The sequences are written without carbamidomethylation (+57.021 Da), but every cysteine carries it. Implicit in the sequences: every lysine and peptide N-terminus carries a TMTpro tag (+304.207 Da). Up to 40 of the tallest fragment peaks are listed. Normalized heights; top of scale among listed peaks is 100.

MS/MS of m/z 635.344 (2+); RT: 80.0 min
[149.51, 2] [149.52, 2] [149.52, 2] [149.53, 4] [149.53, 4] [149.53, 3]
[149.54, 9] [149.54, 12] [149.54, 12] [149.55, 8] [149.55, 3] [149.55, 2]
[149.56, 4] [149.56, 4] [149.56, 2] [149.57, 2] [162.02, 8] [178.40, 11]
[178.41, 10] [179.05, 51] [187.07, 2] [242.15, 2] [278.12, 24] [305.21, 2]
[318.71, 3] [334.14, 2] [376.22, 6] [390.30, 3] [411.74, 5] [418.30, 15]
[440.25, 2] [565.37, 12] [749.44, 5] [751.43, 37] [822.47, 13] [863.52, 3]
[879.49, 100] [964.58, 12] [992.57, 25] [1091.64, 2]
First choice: LFADAGLVC
Probability: 0.99
Mods: only the fixed ones
Chemical formula: C51[13C]7H93N11[15N]2O16S
Monoisotopic mass: 1268.6759 Da
Measured neutral mass: 1268.673 Da
Specificity: one end was not made by the enzyme
Residues whose order the peaks leave open: A3-D4
Fragment assignments: 879.49 = b6, 179.05 = y1, 751.43 = b4, 992.57 = b7, 278.12 = y2, 418.30 = b1, 822.47 = b5, 964.58 = a7, 565.37 = b2, 390.30 = a1, 1091.64 = b8, 187.07 = AD internal, 334.14 = FAD internal, 305.21 = whole tag, 242.15 = AGL internal

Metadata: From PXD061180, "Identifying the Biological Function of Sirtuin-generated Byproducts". The sample was obtained from Homo sapiens. The sample: strain: HCT116; material: cell lysate; extract: soluble fraction after 48-58 °C heat gradient; multiplexed treatments: water control, O-acetyl-ADP-ribose, ADP-ribose, nicotinamide, NAD, AMP (1 mM each). Digestion of the proteins employed trypsin. Spectra from Orbitrap Fusion Lumos, fragmentation method HCD.